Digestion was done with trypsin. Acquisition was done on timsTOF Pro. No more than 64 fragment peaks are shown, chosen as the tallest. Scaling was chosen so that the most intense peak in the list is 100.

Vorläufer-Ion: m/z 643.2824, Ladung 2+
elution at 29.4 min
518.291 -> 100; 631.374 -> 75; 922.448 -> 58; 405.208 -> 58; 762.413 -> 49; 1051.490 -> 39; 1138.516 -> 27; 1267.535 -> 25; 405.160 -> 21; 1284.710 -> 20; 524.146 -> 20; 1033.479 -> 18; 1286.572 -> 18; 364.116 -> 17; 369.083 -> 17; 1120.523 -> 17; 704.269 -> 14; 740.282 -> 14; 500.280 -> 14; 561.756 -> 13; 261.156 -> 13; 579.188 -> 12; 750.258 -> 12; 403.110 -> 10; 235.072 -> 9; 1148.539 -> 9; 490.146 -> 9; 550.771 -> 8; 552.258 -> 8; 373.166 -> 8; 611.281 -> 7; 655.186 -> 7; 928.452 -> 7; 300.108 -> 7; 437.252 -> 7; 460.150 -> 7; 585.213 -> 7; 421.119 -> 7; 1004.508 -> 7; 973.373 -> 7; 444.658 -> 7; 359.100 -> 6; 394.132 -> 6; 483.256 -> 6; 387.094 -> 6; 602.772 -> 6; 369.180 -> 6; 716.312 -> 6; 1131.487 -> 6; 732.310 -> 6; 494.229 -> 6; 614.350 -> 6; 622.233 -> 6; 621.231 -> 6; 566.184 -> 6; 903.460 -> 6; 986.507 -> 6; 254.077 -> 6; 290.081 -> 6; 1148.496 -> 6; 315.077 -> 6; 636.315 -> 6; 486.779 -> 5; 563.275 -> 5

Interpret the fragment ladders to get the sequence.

Taking the precursor at m/z 643.2824 with its charge of 2+, we get a neutral mass of 1284.550 Da.

y series | from C-terminus | start H2O + H+ (19.018):
y2 261.156: +242.138 = possibly E + L/I, or K + N
y4 405.208: +144.052 = possibly G + S
y5 518.291: +113.083 = L/I
y6 631.374: +113.083 = L/I
y7 762.413: +131.039 = M
y8 922.448: +160.035 = C(+57.02)
y9 1051.490: +129.042 = E
y10 1138.516: +87.026 = S
Mass difference, last y ion to MH+: 147.04 = M(+15.99)

b-ion series, N-terminus onward, starting at 1.007 (a proton):
b2 235.072: +234.065 = possibly M(+15.99) + S
b3 364.116: +129.044 = E
b4 524.146: +160.030 = C(+57.02)
b5 655.186: +131.040 = M

From these steps alone: M(+15.99)SEC(+57.02)MLL[144.052 Da][242.138 Da]. L is written for L/I.

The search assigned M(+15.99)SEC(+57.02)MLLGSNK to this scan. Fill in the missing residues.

144.052 = GS (calculated 144.053)
242.138 = NK (calculated 242.138)
Its calculated mass is 1284.551 Da, and the precursor gives 1284.550.

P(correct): 99%
Peaks accounted for: b2 (235.07), y2 (261.16), int EC(+57.02) (290.08), b3 (364.12), int EC(+57.02)M-H2O (403.11), int C(+57.02)ML (405.16), y4 (405.21), int EC(+57.02)M (421.12), b4-CH4SO (460.15), y5-H2O (500.28), y5 (518.29), b4 (524.15), precursor-CH4SO++ (611.28), y6-NH3 (614.35), y6 (631.37), b5 (655.19), b6-CH4SO (704.27), b6-H2O (750.26), y7 (762.41), y8 (922.45), y9-H2O (1033.48), y9 (1051.49), y10 (1138.52)